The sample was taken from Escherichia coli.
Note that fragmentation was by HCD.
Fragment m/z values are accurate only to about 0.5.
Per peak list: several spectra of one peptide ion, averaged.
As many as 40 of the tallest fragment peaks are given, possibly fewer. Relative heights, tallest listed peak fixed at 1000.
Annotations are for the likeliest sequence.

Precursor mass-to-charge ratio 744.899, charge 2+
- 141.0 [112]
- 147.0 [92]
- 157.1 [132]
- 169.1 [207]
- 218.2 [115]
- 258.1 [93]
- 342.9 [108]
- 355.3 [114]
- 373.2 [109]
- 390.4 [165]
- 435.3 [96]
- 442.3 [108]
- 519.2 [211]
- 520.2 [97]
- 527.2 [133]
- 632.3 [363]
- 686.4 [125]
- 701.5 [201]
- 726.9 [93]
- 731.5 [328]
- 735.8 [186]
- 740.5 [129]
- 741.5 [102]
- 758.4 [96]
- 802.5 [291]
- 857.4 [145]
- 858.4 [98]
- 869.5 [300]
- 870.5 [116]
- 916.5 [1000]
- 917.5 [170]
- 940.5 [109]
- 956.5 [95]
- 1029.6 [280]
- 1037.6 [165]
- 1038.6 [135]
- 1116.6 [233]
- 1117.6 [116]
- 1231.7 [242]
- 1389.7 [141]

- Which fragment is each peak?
  y(1) +K = 147.0, y(2) +A = 218.2, y(4) +TA = 390.4, y(5) +E = 519.2, y(6) +L = 632.3, y(7) +V = 731.5, y(8) +A = 802.5, y(9) +N = 916.5, y(10) +I = 1029.6, y(11) +S = 1116.6, y(12) +D = 1231.7, y(14) +GT = 1389.7, b(2) +VG = 157.1, b(3) +T = 258.1, b(8) = 758.4, b(9) +V = 857.4, y(14)-H2O²⁺ = 686.4, b(4)-H2O = 355.3, b(5)-H2O = 442.3, b(8)-H2O = 740.5, b(4) or y(4)-NH3 = 373.2, prec-H2O²⁺ = 735.8, y(5) isotope = 520.2, b(9) isotope = 858.4, y(9) isotope = 917.5, y(11) isotope = 1117.6

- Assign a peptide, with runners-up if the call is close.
  VGTDSINAVLETAAK - 0.99

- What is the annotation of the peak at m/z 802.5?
  m/z: 802.5 | Ion: y(8) | Description: the last 8 residues (AVLETAAK), charge 1+